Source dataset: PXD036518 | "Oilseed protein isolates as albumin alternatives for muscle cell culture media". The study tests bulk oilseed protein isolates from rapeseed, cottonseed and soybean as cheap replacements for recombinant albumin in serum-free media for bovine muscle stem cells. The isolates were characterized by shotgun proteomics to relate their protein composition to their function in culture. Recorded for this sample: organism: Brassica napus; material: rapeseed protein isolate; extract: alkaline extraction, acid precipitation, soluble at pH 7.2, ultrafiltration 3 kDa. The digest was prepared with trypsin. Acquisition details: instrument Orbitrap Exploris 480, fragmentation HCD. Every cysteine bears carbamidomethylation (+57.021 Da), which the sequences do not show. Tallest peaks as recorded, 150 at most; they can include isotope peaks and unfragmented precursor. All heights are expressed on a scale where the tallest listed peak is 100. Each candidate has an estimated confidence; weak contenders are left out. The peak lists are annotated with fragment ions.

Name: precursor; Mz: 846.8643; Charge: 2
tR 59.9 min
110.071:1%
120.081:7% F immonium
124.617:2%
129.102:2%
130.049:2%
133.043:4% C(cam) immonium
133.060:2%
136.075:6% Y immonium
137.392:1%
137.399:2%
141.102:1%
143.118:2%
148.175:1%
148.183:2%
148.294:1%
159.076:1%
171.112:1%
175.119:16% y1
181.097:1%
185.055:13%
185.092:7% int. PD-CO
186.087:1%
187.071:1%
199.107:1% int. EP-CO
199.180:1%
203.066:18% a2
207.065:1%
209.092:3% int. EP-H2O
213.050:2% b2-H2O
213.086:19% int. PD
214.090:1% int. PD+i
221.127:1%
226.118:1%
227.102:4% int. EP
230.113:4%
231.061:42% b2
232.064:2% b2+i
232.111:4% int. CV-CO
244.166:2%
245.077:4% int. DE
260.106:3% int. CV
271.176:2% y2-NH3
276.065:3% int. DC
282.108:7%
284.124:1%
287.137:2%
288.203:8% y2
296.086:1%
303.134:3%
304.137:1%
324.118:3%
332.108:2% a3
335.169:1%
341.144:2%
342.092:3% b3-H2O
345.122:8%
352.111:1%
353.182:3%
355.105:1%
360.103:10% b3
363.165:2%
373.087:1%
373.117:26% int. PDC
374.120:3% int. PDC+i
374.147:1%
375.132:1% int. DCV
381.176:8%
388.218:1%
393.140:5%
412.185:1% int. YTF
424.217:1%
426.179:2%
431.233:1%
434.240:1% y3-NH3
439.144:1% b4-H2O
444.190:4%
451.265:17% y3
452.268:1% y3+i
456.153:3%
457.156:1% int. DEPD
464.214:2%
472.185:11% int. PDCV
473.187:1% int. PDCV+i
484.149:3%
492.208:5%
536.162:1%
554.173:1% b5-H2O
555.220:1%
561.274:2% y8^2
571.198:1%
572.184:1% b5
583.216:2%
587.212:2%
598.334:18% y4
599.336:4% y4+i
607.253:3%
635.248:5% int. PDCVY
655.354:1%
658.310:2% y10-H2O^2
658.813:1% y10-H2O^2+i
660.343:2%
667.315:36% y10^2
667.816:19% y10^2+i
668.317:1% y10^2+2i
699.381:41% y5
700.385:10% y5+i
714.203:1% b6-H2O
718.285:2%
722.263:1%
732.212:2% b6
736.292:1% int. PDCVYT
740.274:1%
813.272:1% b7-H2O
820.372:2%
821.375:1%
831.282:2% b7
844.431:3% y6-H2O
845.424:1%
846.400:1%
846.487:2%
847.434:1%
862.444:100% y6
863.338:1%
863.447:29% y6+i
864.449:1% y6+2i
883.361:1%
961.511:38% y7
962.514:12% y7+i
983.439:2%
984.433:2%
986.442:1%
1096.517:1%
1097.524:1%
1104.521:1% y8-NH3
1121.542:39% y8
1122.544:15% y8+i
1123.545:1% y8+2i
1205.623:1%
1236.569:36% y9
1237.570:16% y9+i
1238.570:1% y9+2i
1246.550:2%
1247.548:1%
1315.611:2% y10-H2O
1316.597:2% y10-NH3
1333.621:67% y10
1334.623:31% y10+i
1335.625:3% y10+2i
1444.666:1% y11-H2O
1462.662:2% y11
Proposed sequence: DDEPDCVYTFYLR (confidence 0.99)
Mods: only the fixed ones | Mass error: +0.2 ppm | Bonds covered: 11 of 12 | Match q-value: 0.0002 | Neutral mass: 1691.714 Da | Peptide ends: one end was not made by the enzyme | Order not fixed by the main ion series: none